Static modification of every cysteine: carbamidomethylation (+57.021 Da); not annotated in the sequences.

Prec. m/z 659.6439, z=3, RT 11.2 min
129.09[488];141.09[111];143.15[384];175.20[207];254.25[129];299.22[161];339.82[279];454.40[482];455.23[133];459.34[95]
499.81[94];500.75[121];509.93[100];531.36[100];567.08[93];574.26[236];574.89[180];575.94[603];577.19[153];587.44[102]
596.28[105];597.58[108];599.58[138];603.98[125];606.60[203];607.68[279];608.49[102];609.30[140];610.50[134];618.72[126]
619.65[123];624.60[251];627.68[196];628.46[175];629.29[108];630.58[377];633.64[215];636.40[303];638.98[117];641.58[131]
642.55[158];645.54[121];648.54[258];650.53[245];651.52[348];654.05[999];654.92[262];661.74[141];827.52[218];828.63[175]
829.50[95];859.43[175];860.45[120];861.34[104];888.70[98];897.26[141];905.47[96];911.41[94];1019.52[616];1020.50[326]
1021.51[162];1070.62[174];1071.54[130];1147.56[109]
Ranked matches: {"APGGTGRDDKDNDRPSYR": "good"}
Formula: C79H125N29O31; Precursor mass error: +0.1 ppm; Intensity explained: 32%; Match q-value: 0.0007
Explained peaks:
654.05,parent-H2O+++
575.94,y9++
454.40,y7++
636.40,y17+++
339.82,y5++
650.53,b13++
827.52,b9
633.64,y10++
175.20,y1
1070.62,b11
299.22,b7++
1071.54,b11 iso1
141.09,a2

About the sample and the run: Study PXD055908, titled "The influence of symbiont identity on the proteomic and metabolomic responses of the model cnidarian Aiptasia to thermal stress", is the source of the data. Sample species: Exaiptasia diaphana. Sample details: material: host tissue fraction (symbionts removed). Proteins were subjected to digestion with trypsin. Acquired on Orbitrap Fusion Lumos with HCD. Expect fragment mass errors of up to 0.5 m/z.